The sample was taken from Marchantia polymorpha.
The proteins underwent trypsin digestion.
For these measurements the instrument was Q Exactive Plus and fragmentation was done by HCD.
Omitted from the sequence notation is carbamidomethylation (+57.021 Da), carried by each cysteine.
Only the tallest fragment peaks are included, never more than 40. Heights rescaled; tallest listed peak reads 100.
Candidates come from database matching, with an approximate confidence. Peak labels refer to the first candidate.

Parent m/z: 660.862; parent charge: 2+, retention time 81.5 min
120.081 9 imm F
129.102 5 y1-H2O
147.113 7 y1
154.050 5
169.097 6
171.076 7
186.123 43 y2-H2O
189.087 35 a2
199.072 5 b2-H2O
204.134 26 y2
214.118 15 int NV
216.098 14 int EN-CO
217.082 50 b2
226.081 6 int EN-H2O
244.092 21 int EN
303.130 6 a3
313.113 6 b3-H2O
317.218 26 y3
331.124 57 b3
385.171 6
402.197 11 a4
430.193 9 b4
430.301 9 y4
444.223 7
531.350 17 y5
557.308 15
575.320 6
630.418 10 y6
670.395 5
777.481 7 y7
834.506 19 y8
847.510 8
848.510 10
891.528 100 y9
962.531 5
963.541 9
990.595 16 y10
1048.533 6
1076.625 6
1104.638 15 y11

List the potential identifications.
SENVGGFVTILGK
Estimated probability: 99%

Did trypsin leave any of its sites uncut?
Count: 0.

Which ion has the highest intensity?
The peak at m/z 891.528 is the ion y9, which here means the last 9 residues (GGFVTILGK), charge 1+.

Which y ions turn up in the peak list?
y1, y2, y3, y4, y5, y6, y7, y8, y9, y10 and y11.

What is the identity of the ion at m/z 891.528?
m/z 891.528: y9, the last 9 residues (GGFVTILGK), charge 1+.